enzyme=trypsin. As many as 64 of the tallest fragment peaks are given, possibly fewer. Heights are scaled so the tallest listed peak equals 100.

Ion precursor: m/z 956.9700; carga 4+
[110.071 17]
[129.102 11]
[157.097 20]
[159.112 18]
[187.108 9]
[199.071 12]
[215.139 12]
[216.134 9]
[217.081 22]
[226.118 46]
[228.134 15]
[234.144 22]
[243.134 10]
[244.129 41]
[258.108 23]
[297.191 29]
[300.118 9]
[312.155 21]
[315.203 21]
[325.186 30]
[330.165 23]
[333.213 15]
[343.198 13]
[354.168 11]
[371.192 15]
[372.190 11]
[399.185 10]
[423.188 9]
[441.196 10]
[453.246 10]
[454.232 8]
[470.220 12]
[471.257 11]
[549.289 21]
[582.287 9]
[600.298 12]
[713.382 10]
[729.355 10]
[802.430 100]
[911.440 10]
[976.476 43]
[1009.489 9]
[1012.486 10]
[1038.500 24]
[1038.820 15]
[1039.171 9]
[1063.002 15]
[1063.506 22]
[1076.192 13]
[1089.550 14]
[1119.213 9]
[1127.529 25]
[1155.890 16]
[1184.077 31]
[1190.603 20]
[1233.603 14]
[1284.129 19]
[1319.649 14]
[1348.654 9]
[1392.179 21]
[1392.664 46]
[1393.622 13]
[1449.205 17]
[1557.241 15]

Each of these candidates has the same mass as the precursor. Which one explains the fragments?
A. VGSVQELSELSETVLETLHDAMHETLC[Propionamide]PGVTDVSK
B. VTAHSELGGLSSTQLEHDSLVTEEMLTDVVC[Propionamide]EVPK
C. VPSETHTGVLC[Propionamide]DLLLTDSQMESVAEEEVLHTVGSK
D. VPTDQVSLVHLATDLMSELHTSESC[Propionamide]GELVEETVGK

Which one? A, VGSVQELSELSETVLETLHDAMHETLC[Propionamide]PGVTDVSK. Per candidate, the matched b and y ions number 21 for A, 0 for B, 2 for C and 1 for D.

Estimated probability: 90%
Peak annotations: 110.071 = immonium H, 129.102 = a(2), 157.097 = b(2), 159.112 = SV-CO internal, 187.108 = SV internal, 199.071 = SE-H2O internal, 215.139 = TL internal, 216.134 = a(3), 217.081 = SE internal, 226.118 = b(3)-H2O, 228.134 = VQ internal, 234.144 = y(2), 243.134 = EL internal, 244.129 = b(3), 258.108 = QE internal, 312.155 = ELS-H2O internal, 315.203 = y(3)-H2O, 325.186 = b(4)-H2O, 330.165 = ELS internal, 333.213 = y(3), 343.198 = b(4), 371.192 = QEL internal, 372.190 = GSVQ internal, 453.246 = b(5)-H2O, 454.232 = b(5)-NH3, 471.257 = b(5), 549.289 = y(5), 582.287 = b(6)-H2O, 600.298 = b(6), 713.382 = b(7), 802.430 = y(8), 911.440 = b(9)-H2O, 976.476 = y(9), 1012.486 = y(18)++, 1063.002 = y(19)++, 1063.506 = y(19)++ iso1, 1089.550 = y(10), 1127.529 = y(20)++, 1184.077 = y(21)++, 1190.603 = y(11), 1233.603 = y(22)++, 1284.129 = y(23)++, 1319.649 = y(12), 1348.654 = y(24)++